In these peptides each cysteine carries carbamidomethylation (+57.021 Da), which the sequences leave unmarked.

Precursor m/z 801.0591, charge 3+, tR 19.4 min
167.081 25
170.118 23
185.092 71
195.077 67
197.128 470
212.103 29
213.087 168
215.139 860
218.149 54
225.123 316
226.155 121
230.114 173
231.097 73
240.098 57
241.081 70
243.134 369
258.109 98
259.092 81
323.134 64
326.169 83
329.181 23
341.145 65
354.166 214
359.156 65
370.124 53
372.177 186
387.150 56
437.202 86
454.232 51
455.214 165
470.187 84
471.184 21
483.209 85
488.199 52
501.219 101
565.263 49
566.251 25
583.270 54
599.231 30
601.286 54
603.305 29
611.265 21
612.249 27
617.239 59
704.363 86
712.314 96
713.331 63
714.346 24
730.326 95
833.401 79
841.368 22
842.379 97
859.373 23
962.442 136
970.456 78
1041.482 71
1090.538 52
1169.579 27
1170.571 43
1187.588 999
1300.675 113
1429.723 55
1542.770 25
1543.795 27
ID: ELETQEELEIPKEETQEQAK (almost certain)
Monoisotopic mass: 2400.1544 Da | Mass error: +0.4 ppm | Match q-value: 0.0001 | Observed mass: 2400.155 Da
Marked peaks: 212.10 int. TQ-H2O | 213.09 int. ET-H2O | 215.14 a2 | 218.15 y2 | 225.12 b2-H2O | 226.16 int. PK | 230.11 int. TQ | 231.10 int. ET | 240.10 int. QE-H2O | 241.08 int. EE-H2O | 243.13 b2 | 258.11 int. QE | 259.09 int. EE | 329.18 y3-NH3 | 341.15 int. ETQ-H2O | 354.17 b3-H2O | 359.16 int. ETQ | 372.18 b3 | 387.15 int. QEE | 455.21 b4-H2O | 488.20 int. ETQE | 501.22 int. EELE | 583.27 b5-H2O | 601.29 b5 | 603.31 y5 | 704.36 y6 | 712.31 b6-H2O | 730.33 b6 | 833.40 y7 | 841.37 b7-H2O | 859.37 b7 | 962.44 y8 | 1090.54 y9 | 1169.58 y10-H2O | 1170.57 y10-NH3 | 1187.59 y10 | 1300.68 y11 | 1429.72 y12

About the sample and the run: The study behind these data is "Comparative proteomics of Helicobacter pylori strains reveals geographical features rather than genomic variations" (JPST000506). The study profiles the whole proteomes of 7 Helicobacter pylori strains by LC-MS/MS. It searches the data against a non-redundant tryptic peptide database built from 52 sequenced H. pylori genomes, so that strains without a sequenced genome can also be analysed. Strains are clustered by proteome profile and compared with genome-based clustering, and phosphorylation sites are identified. Sample conditions: organism: Helicobacter pylori. Enzyme used for proteolysis: trypsin.